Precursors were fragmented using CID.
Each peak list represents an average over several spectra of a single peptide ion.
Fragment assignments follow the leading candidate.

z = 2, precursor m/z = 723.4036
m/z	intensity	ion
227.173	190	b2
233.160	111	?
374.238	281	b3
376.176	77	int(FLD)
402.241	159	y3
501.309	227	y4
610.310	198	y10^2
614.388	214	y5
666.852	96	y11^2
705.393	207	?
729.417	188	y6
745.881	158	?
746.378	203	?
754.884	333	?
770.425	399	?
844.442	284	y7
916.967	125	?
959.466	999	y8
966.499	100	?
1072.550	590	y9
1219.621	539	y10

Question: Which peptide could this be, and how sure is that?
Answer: ILFLDDDIVVQR (99%)

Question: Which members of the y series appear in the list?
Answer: y3, y4, y5, y6, y7, y8, y9, y10 and y11.

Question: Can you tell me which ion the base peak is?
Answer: m/z 959.466, ion y8, the last 8 residues (DDDIVVQR), charge 1+.

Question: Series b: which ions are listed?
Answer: b2 and b3.

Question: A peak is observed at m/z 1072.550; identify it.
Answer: The peak at m/z 1072.550 comes from y9, that is, the last 9 residues (LDDDIVVQR), charge 1+.